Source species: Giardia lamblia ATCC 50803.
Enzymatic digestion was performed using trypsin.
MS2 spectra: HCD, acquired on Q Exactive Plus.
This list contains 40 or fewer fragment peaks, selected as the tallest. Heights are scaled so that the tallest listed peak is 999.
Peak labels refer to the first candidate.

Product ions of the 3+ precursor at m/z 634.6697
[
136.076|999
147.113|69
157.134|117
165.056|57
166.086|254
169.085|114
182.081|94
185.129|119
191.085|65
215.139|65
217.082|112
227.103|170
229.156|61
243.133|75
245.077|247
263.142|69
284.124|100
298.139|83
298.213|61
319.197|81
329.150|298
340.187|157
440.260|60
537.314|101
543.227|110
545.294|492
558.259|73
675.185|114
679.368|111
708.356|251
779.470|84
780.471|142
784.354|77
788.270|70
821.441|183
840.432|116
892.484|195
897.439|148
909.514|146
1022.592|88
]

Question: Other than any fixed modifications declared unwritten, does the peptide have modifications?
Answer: No, there is none to report.

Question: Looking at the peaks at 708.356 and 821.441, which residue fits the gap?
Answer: That is a gap of 113.085, so it matches leucine or isoleucine (L/I) (residue mass 113.084).

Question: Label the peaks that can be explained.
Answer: 147.113 (y1); 319.197 (y3); 545.294 (y5); 708.356 (y6); 821.441 (y7); 892.484 (y8); 558.259 (b5); 784.354 (b7); 897.439 (b8); 191.085 (a2); 157.134 (LA-28 internal); 185.129 (LA internal); 215.139 (EL-28 internal); 227.103 (PE internal); 243.133 (EL internal); 298.139 (PEA internal); 298.213 (LLA internal); 340.187 (PEL internal); 679.368 (PELPEL internal); 136.076 (Y immonium)

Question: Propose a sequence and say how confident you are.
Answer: MSPELPELLALYPEATK (confidence 99%)

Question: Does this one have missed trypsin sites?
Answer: None.

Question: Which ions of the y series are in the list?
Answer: y1, y3, y5, y6, y7 and y8.